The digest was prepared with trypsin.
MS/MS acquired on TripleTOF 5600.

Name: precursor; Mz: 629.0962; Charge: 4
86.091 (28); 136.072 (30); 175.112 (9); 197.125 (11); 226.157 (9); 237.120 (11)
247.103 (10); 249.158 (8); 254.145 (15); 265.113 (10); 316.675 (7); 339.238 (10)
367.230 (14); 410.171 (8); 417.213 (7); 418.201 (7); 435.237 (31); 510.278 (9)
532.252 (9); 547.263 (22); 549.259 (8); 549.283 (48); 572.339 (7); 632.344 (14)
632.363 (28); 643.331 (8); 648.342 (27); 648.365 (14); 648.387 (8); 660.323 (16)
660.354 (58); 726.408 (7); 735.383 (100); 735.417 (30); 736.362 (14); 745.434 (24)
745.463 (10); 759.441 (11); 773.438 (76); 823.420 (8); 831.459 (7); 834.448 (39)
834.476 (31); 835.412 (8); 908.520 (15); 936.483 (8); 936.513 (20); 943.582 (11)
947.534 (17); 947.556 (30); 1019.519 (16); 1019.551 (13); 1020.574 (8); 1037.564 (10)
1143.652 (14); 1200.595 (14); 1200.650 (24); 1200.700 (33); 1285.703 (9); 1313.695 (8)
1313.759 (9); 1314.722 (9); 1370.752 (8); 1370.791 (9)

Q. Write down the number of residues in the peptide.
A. Residue count: 21.

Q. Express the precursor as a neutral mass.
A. Evaluating 4 × (m/z − 1.00728) gives 2512.356 Da.

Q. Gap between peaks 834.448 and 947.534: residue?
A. The spacing of 113.086 matches leucine or isoleucine (L/I), whose residue mass is 113.084.

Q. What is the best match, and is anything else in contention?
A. FRENLIYTYIGPVLVSVNPYR (0.99)

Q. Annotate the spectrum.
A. 418.20 is y_3-NH3, 435.24 is y_3, 510.28 is b_8-H2O^2, 532.25 is y_4-NH3, 547.26 is b_4, 549.28 is y_4, 572.34 is y_10^2, 643.33 is b_5-NH3, 648.34 is y_5, 648.39 is y_12-H2O^2, 660.35 is b_5, 735.38 is y_6, 745.43 is a_6, 773.44 is b_6, 831.46 is b_14-H2O^2, 834.45 is y_7, 936.48 is b_7, 947.53 is y_8, 1019.52 is b_8-H2O, 1143.65 is y_10, 1200.60 is b_9, 1200.65 is y_11, 1285.70 is a_10, 1313.70 is b_10, 1313.76 is y_12